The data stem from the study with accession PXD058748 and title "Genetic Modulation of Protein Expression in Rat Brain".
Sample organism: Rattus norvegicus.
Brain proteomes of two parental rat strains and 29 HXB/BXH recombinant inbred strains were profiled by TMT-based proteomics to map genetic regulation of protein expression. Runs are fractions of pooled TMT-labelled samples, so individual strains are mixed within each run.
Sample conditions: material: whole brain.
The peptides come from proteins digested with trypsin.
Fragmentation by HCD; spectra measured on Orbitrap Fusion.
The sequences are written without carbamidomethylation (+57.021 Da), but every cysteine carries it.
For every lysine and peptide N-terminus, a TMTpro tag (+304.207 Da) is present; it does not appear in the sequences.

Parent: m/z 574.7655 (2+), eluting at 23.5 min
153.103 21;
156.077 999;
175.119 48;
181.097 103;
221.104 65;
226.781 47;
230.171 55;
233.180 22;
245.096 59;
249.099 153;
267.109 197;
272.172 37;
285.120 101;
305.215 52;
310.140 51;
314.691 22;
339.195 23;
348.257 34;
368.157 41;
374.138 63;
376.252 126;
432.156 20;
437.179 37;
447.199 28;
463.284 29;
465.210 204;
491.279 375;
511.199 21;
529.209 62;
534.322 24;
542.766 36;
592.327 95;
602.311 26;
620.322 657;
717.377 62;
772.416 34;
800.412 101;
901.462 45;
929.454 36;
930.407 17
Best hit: ADEPM[Oxidation]EH - secure
Modified residues: oxidation on M5; Theoretical neutral mass: 1147.5140 Da; Protein's organism: Rattus norvegicus; Precursor neutral mass: 1147.516 Da
Labelled peaks: 156.077 is y1, 245.096 is int. PM[Oxidation], 267.109 is y2-H2O, 285.120 is y2, 305.215 is tag ion, 348.257 is a1, 368.157 is y3-CH4SO, 374.138 is int. EPM[Oxidation], 376.252 is b1, 432.156 is y3, 463.284 is a2, 465.210 is y4-CH4SO, 491.279 is b2, 511.199 is y4-H2O, 529.209 is y4, 542.766 is parent-CH4SO++, 592.327 is a3, 602.311 is b3-H2O, 620.322 is b3, 717.377 is b4, 800.412 is b5-CH4SO, 929.454 is b6-CH4SO